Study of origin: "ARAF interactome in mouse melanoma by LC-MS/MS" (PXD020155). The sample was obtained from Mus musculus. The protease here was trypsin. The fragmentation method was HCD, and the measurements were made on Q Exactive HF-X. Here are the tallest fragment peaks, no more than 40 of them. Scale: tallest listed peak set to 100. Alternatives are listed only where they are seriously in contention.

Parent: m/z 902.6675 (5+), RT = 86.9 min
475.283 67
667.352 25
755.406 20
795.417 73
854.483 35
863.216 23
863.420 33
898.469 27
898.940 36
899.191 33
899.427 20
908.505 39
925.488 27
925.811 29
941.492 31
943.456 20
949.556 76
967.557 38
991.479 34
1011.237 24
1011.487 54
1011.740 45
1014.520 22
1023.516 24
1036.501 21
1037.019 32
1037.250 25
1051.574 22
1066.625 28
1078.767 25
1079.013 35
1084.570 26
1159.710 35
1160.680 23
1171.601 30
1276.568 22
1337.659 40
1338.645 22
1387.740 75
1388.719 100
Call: HLITMAQIDQADMPAVPTEVDSYHSLFPLEPLPPPNRIQK
Probability: 60%
Observed mass: 4508.301 Da
Annotated peaks: 949.556 = y8 | 1387.740 = y24^2 | 795.417 = b7 | 475.283 = y8^2 | 1337.659 = b12 | 908.505 = b8 | 1159.710 = y10 | 925.488 = y24^3 | 667.352 = b6 | 1023.516 = b9